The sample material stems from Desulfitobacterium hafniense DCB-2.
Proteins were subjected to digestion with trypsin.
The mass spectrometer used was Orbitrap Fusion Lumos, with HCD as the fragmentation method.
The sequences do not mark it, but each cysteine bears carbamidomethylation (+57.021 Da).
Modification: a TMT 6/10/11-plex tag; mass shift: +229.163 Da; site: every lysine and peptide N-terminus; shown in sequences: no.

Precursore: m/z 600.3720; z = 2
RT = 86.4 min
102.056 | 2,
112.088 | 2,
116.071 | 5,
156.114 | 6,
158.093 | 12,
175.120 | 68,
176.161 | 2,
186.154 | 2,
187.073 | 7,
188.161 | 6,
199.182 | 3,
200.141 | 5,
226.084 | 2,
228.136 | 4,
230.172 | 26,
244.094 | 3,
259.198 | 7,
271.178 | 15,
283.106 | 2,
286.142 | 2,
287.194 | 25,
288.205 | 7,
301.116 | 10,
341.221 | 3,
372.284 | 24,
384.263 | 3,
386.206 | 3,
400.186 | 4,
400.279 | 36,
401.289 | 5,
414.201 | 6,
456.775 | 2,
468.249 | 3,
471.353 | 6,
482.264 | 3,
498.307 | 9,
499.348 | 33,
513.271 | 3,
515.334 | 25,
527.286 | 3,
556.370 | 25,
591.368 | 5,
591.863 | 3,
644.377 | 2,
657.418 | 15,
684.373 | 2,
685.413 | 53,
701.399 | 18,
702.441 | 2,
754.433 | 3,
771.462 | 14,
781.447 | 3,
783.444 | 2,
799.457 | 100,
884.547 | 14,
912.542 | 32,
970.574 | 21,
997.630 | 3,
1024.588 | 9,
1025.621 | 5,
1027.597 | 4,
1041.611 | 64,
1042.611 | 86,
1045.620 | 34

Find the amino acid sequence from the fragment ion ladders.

Neutral mass 1198.729 Da (precursor m/z 600.3720, 2+).

Here is the y series, read from the C-terminus and starting from water plus a proton (19.018):
y1 175.120: +156.102 = R
y2 288.205: +113.085 = L/I
y3 401.289: +113.084 = L/I
y4 515.334: +114.045 = N
y5 644.377: +129.043 = E
y6 701.399: +57.022 = G
Difference between MH+ and the last y ion: 498.34 = a mass that would fit L/I + R, after taking off the terminal +229.16

b ladder (N-terminus first), start = proton (1.007):
b1 287.194: +286.187 = G with the terminal +229.16
b2 400.279: +113.085 = L/I
b3 499.348: +99.069 = V
b4 556.370: +57.022 = G
b5 685.413: +129.043 = E
b6 799.457: +114.044 = N
b7 912.542: +113.085 = L/I
b8 1025.621: +113.079 = L/I
(MH+ - H2O) less the final b ion: 156.11 = R

This spectrum was matched to GIVGENLLR, which has a computed mass of 1198.724 Da. The ladders do not distinguish L from I.

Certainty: 99%
What each peak is: 102.056 [Imm-E]; 112.088 [Imm-R-NH3]; 158.093 [y1-NH3]; 175.120 [y1]; 187.073 [internal-GE]; 200.141 [internal-NL-CO]; 226.084 [internal-EN-H2O]; 228.136 [internal-NL]; 230.172 [whole tag]; 244.094 [internal-EN]; 259.198 [a1]; 271.178 [y2-NH3]; 283.106 [internal-GEN-H2O]; 286.142 [internal-VGE]; 287.194 [b1]; 288.205 [y2]; 301.116 [internal-GEN]; 341.221 [internal-NLL]; 372.284 [a2]; 384.263 [y3-NH3]; 400.186 [internal-VGEN]; 400.279 [b2]; 401.289 [y3]; 414.201 [internal-GENL]; 471.353 [a3]; 498.307 [y4-NH3]; 499.348 [b3]; 515.334 [y4]; 556.370 [b4]; 591.368 [p-H2O²⁺]; 591.863 [p-NH3²⁺]; 644.377 [y5]; 657.418 [a5]; 684.373 [y6-NH3]; 685.413 [b5]; 701.399 [y6]; 771.462 [a6]; 781.447 [b6-H2O]; 783.444 [y7-NH3]; 799.457 [b6]; 884.547 [a7]; 912.542 [b7]; 997.630 [a8]; 1025.621 [b8]